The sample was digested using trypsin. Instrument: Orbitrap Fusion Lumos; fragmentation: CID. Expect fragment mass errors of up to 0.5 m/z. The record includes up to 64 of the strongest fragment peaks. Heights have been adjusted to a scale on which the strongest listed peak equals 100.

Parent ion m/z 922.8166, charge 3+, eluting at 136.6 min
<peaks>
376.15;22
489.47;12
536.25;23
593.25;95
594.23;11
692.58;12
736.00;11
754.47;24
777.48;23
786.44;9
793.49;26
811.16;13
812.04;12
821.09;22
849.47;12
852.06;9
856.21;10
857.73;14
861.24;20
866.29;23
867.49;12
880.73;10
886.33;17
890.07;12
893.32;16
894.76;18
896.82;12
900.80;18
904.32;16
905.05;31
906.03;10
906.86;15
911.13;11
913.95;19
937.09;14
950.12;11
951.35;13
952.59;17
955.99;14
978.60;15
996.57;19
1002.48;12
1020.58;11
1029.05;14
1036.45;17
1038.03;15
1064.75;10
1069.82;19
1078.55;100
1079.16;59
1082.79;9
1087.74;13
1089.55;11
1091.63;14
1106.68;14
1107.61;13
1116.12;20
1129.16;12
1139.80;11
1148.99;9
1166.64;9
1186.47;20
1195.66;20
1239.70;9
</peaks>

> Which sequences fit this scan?
(tmt)-AINILLEGNSDTTSWETVGC(cam)K(tmt)
Confidence in the match: 99%

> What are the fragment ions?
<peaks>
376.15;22 [y1]
489.47;12 [unassigned]
536.25;23 [y2]
593.25;95 [y3]
594.23;11 [y3 iso1]
692.58;12 [unassigned]
736.00;11 [b12^2]
754.47;24 [b5]
777.48;23 [b13-H2O^2]
786.44;9 [b13^2]
793.49;26 [y5]
811.16;13 [unassigned]
812.04;12 [unassigned]
821.09;22 [unassigned]
849.47;12 [unassigned]
852.06;9 [unassigned]
856.21;10 [unassigned]
857.73;14 [unassigned]
861.24;20 [unassigned]
866.29;23 [unassigned]
867.49;12 [unassigned]
880.73;10 [unassigned]
886.33;17 [y14^2]
890.07;12 [unassigned]
893.32;16 [unassigned]
894.76;18 [unassigned]
896.82;12 [unassigned]
900.80;18 [unassigned]
904.32;16 [unassigned]
905.05;31 [unassigned]
906.03;10 [unassigned]
906.86;15 [unassigned]
911.13;11 [unassigned]
913.95;19 [unassigned]
937.09;14 [unassigned]
950.12;11 [unassigned]
951.35;13 [unassigned]
952.59;17 [unassigned]
955.99;14 [unassigned]
978.60;15 [b7-H2O or b16-H2O^2]
996.57;19 [b7]
1002.48;12 [unassigned]
1020.58;11 [unassigned]
1029.05;14 [unassigned]
1036.45;17 [unassigned]
1038.03;15 [b17^2]
1064.75;10 [unassigned]
1069.82;19 [unassigned]
1078.55;100 [b18-H2O^2]
1079.16;59 [unassigned]
1082.79;9 [unassigned]
1087.74;13 [b18^2]
1089.55;11 [unassigned]
1091.63;14 [unassigned]
1106.68;14 [unassigned]
1107.61;13 [unassigned]
1116.12;20 [b19^2]
1129.16;12 [unassigned]
1139.80;11 [unassigned]
1148.99;9 [unassigned]
1166.64;9 [unassigned]
1186.47;20 [unassigned]
1195.66;20 [y8]
1239.70;9 [unassigned]
</peaks>

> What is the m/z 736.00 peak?
The peak at m/z 736.00 is assigned to b12^2, which represents the first 12 residues (AINILLEGNSDT), charge 2+.

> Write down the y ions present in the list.
y1, y2, y3, y5, y8 and y14.

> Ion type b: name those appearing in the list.
b5, b7, b12, b13, b17, b18 and b19.